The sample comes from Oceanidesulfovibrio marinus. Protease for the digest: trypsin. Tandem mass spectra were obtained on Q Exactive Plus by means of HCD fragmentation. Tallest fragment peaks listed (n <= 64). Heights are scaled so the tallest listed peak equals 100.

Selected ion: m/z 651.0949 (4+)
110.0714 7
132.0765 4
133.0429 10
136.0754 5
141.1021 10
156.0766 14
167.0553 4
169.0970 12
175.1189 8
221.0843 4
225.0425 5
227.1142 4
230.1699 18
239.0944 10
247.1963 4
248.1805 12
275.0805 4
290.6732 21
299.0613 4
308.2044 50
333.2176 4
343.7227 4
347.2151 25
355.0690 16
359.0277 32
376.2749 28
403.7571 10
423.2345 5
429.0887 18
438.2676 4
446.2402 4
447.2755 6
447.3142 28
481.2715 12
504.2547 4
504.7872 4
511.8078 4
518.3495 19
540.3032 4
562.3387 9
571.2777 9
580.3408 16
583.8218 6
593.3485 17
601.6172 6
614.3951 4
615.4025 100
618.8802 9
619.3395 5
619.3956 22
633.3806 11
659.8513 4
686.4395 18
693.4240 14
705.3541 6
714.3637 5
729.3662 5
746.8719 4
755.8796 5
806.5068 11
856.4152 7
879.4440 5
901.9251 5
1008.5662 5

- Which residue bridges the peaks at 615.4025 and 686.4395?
  Peak-to-peak difference 71.0370; matches alanine (A), residue mass 71.0371.

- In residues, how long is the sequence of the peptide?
  Number of residues: 20.

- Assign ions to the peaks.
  [(376.2749, "y1"), (447.3142, "y2"), (518.3495, "y3"), (615.4025, "y4"), (308.2044, "y4^2"), (686.4395, "y5"), (343.7227, "y5^2"), (481.2715, "b2"), (580.3408, "b3"), (290.6732, "b3^2"), (693.4240, "b4"), (347.2151, "b4^2"), (806.5068, "b5"), (403.7571, "b5^2"), (447.2755, "b6^2"), (1008.5662, "b7"), (504.7872, "b7^2"), (540.3032, "b8^2"), (583.8218, "b9^2"), (714.3637, "b11^2"), (901.9251, "b14^2"), (438.2676, "b6-H2O^2"), (705.3541, "b11-H2O^2"), (755.8796, "b12-H2O^2"), (141.1021, "int(AP-CO)"), (169.0970, "int(AP)"), (275.0805, "int(NC(cam))"), (110.0714, "immonium H"), (133.0429, "immonium C(cam)"), (230.1699, "cleaved tag")]

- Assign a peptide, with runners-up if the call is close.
  (tmt)-NHVIISN(deam)ASC(cam)TTNC(cam)LAPAAK(tmt)
Estimated confidence: confident, 99%

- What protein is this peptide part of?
  Glyceraldehyde-3-phosphate dehydrogenase (gap, A0A6P1ZJK8), residues 146 to 165.

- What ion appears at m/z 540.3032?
  The ion b8^2 gives the peak at m/z 540.3032; it corresponds to the first 8 residues (NHVIISNA), charge 2+.